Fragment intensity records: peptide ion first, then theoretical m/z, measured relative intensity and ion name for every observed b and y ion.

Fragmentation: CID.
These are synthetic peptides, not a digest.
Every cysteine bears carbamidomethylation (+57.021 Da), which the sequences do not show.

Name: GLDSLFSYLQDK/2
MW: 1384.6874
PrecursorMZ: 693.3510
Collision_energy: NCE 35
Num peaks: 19
262.1397 5 y_2
286.1397 3 b_3
373.1718 9 b_4
390.1983 11 y_3
486.2558 25 b_5
503.2824 18 y_4
608.2982 5 y_10^2
633.3243 21 b_6
666.3457 20 y_5
720.3563 7 b_7
753.3777 49 y_6
883.4196 10 b_8
900.4462 100 y_7
996.5037 14 b_9
1013.5302 9 y_8
1100.5623 7 y_9
1124.5623 10 b_10
1215.5892 8 y_10
1239.5892 4 b_11

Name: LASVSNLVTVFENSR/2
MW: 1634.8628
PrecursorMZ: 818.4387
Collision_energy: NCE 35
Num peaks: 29
262.1510 3 y_2
272.1605 2 b_3
371.2289 3 b_4
376.1939 9 y_3
458.2609 4 b_5
476.2484 3 y_8^2
505.2365 14 y_4
572.3038 4 b_6
633.3279 5 y_11^2
652.3049 68 y_5
682.8621 58 y_12^2
685.3879 13 b_7
726.3781 45 y_13^2
751.3734 28 y_6
761.8966 11 y_14^2
784.4564 17 b_8
852.4210 100 y_7
885.5040 7 b_9
951.4894 76 y_8
984.5724 13 b_10
1064.5735 26 y_9
1131.6409 3 b_11
1178.6165 37 y_10
1260.6835 5 b_12
1265.6484 38 y_11
1364.7168 4 y_12
1374.7263 2 b_13
1451.7489 1 y_13
1461.7584 2 b_14

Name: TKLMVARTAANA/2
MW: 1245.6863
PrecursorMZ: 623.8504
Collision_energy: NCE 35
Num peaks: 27
204.0979 3 y_2
230.1499 23 b_2
275.1350 5 y_3
302.1641 2 y_6^2
343.2340 18 b_3
346.1721 3 y_4
387.2169 5 y_8^2
400.7442 9 b_7^2
447.2198 8 y_5
451.2680 5 b_8^2
452.7371 2 y_9^2
474.2745 23 b_4
486.7866 14 b_9^2
509.2791 11 y_10^2
522.3051 38 b_10^2
573.3429 70 b_5
579.3266 65 b_11^2
603.3209 26 y_6
644.3800 12 b_6
674.3580 64 y_7
773.4265 55 y_8
800.4811 18 b_7
901.5288 9 b_8
904.4669 82 y_9
972.5659 35 b_9
1017.5510 100 y_10
1043.6030 26 b_10

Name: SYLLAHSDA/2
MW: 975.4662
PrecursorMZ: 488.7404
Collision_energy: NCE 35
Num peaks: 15
205.0819 2 y_2
251.1026 61 b_2
292.1139 2 y_3
364.1867 53 b_3
429.1729 7 y_4
444.2165 57 b_8^2
445.2243 5 y_8^2
477.2708 19 b_4
500.2100 38 y_5
548.3079 2 b_5
613.2940 60 y_6
685.3668 4 b_6
726.3781 100 y_7
772.3988 4 b_7
887.4258 11 b_8

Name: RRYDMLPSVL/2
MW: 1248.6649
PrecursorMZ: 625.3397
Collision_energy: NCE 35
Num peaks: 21
231.1703 7 y_2
313.2095 14 b_2
318.2024 2 y_3
361.6738 6 b_5^2
415.2551 76 y_4
418.2158 16 b_6^2
466.7422 5 b_7^2
476.2728 13 b_3
510.2582 62 b_8^2
528.3392 29 y_5
547.2892 6 y_9^2
559.7924 97 b_9^2
591.2997 100 b_4
659.3796 11 y_6
722.3403 11 b_5
774.4066 1 y_7
835.4243 26 b_6
937.4699 1 y_8
1019.5091 2 b_8
1093.5710 1 y_9
1118.5775 4 b_9

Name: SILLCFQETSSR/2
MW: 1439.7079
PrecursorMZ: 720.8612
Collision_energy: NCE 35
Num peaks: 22
262.1510 7 y_2
314.2074 28 b_3
349.1830 19 y_3
427.2915 17 b_4
450.2307 28 y_4
507.7191 8 y_8^2
564.2611 19 y_9^2
579.2733 28 y_5
587.3221 13 b_5
620.8032 91 y_10^2
677.3452 3 y_11^2
707.3318 28 y_6
734.3906 4 b_6
854.4003 48 y_7
862.4492 9 b_7
991.4918 12 b_8
1014.4309 100 y_8
1092.5394 11 b_9
1127.5150 44 y_9
1179.5714 5 b_10
1240.5990 14 y_10
1266.6035 3 b_11

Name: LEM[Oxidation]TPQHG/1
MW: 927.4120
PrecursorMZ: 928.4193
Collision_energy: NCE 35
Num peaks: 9
341.1568 2 y_3
438.2096 79 y_4
491.2170 4 b_4
539.2573 23 y_5
588.2698 2 b_5
686.2927 48 y_6
716.3284 10 b_6
815.3352 6 y_7
853.3873 100 b_7

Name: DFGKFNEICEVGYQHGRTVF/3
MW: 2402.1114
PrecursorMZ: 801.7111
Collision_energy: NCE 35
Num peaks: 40
263.1026 4 b_2
358.6956 7 y_6^2
448.2191 5 b_4
504.2565 5 y_8^2
522.3035 5 y_4
532.7672 7 y_9^2
556.2475 2 b_9^2
579.3250 34 y_5
582.3015 9 y_10^2
595.2875 9 b_5
620.7688 5 b_10^2
646.8228 5 y_11^2
670.3030 5 b_11^2
709.3304 27 b_6
716.3839 43 y_6
726.8381 12 y_12^2
780.3454 5 b_13^2
783.3801 23 y_13^2
838.3730 12 b_7
844.4424 16 y_7
847.9014 7 y_14^2
904.9229 39 y_15^2
912.9041 14 b_15^2
941.4149 2 b_16^2
951.4570 11 b_8
978.4571 100 y_16^2
1007.5057 11 y_8
1019.4655 11 b_17^2
1042.5045 5 y_17^2
1064.5272 37 y_9
1071.0153 14 y_18^2
1111.4877 4 b_9
1119.5234 4 b_19^2
1163.5956 7 y_10
1240.5303 9 b_10
1292.6382 4 y_11
1339.5988 5 b_11
1396.6201 4 b_12
1452.6688 4 y_12
1687.7421 2 b_14

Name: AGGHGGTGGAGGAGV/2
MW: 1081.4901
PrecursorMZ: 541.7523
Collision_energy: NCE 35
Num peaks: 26
175.1077 14 y_2
186.0873 3 b_3
246.1448 9 y_3
303.1663 9 y_4
323.1462 5 b_4
360.1878 28 y_5
380.1677 3 b_5
390.6728 3 b_11^2
419.1835 33 b_12^2
431.2249 12 y_6
437.1891 12 b_6
454.7021 100 b_13^2
477.7230 7 y_13^2
483.2128 100 b_14^2
488.2463 14 y_7
506.2338 3 y_14^2
595.2583 12 b_8
646.3155 3 y_9
652.2798 14 b_9
703.3369 3 y_10
723.3169 64 b_10
760.3584 7 y_11
780.3383 29 b_11
837.3598 43 b_12
908.3969 59 b_13
965.4184 12 b_14

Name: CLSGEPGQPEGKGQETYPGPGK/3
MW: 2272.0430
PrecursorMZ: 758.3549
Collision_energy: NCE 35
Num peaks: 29
274.1220 4 b_2
358.2085 1 y_4
361.1540 3 b_3
455.2613 5 y_5
547.2181 9 b_5
609.8093 3 y_12^2
618.3246 2 y_6
644.2708 2 b_6
649.2957 1 b_13^2
674.3306 1 y_13^2
701.2923 5 b_7
713.3250 4 b_14^2
719.3723 5 y_7
722.8570 33 y_14^2
777.8463 3 b_15^2
815.3970 3 y_16^2
828.3701 2 b_16^2
829.3509 7 b_8
848.4149 2 y_8
863.9234 98 y_17^2
909.9018 1 b_17^2
928.4447 4 y_18^2
956.9554 25 y_19^2
958.4282 2 b_18^2
1000.4714 100 y_20^2
1033.4949 3 y_10
1055.4463 2 b_10
1057.0134 2 y_21^2
1063.9761 1 b_21^2

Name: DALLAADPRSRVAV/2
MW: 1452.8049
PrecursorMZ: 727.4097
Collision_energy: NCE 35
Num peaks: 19
300.1554 4 b_3
392.7430 100 y_7^2
413.2395 3 b_4
484.2766 5 b_5
485.7751 1 y_9^2
521.2936 1 y_10^2
531.3250 3 y_5
555.3137 4 b_6
577.8356 1 y_11^2
583.8174 5 b_11^2
633.3517 3 b_12^2
634.3777 2 y_12^2
668.8702 19 b_13^2
669.8962 22 y_13^2
670.3406 21 b_7
767.3934 8 b_8
784.4788 43 y_7
899.5057 1 y_8
923.4945 1 b_9

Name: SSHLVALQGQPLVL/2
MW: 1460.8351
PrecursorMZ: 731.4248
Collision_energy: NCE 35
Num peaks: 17
231.1703 1 y_2
425.2143 2 b_4
441.3072 24 y_4
524.2827 10 b_5
559.8013 4 b_11^2
595.3198 7 b_6
616.3433 20 b_12^2
626.3872 3 y_6
665.8775 100 b_13^2
708.4039 14 b_7
754.4457 8 y_7
836.4625 11 b_8
867.5298 4 y_8
893.4839 1 b_9
938.5670 8 y_9
1021.5425 42 b_10
1231.6793 5 b_12

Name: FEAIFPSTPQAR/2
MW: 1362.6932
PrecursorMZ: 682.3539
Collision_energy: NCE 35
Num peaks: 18
277.1183 8 b_2
348.1554 19 b_3
378.7036 1 y_7^2
452.2378 4 y_8^2
461.2395 19 b_4
471.2674 8 y_4
544.2984 5 y_10^2
572.3151 2 y_5
608.3079 44 b_5
608.8196 4 y_11^2
659.3471 3 y_6
705.3607 2 b_6
756.3999 100 y_7
792.3926 2 b_7
893.4404 5 b_8
903.4683 64 y_8
1016.5524 6 y_9
1087.5895 6 y_10